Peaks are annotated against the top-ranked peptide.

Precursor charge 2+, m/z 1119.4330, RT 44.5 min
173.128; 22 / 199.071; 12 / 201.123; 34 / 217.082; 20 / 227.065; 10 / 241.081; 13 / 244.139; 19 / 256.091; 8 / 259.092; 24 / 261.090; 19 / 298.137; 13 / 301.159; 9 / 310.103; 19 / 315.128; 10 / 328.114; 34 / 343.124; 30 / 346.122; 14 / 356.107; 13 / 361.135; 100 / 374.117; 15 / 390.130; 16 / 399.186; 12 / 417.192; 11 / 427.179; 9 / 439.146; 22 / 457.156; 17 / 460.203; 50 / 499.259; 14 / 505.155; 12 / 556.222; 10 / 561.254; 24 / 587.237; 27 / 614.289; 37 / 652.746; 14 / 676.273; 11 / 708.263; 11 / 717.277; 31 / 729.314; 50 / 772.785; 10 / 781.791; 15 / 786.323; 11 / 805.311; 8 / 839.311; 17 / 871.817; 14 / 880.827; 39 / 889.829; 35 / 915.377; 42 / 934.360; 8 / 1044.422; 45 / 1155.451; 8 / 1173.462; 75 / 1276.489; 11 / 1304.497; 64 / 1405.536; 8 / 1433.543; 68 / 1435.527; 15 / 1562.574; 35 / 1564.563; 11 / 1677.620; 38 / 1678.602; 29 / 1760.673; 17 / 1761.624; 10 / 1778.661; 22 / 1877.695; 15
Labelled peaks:
361.135	y4
460.203	y5 +V
561.254	y6 +T
676.273	y7 +D
805.311	y8 +E
934.360	y9 +E
244.139	b2 +RS
301.159	b3 +G
499.259	b5 +PT
614.289	b6 +D
729.314	b7 +D
786.323	b8 +G
915.377	b9 +E
1044.422	b10 +E
1173.462	b11 +E
587.237	b11(2+)
1304.497	b12 +M
652.746	b12(2+)
1433.543	b13 +E
717.277	b13(2+)
1562.574	b14 +E
781.791	b14(2+)
1677.620	b15 +D
839.311	b15(2+)
1778.661	b16 +T
889.829	b16(2+)
343.124	y4-18
1435.527	y13-17
1155.451	b11-18
708.263	b13-18(2+)
772.785	b14-18(2+)
1760.673	b16-18
1761.624	b16-17
880.827	b16-18(2+)
173.128	TV-28 internal
199.071	TN[Ammonia-loss] internal
201.123	TV internal
217.082	TD internal
241.081	EE-18 internal
256.091	TN[Ammonia-loss]G internal
259.092	EE internal
261.090	EM internal
298.137	VTN[Ammonia-loss] internal
328.114	EDT-18 internal
346.122	EDT internal
356.107	EED-18 internal
374.117	EED internal
390.130	EEM internal
399.186	TVTN[Ammonia-loss] internal
505.155	MEED internal
Putative peptide: RSGPTDDGEEEMEEDTVTN[Ammonia-loss]GS - 70%
Observed mass: 2236.851 Da

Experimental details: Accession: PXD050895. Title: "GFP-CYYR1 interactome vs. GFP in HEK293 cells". This sample is of Homo sapiens origin. Proteins were proteolysed with trypsin. Fragmentation was carried out by HCD, with Q Exactive HF-X as the instrument.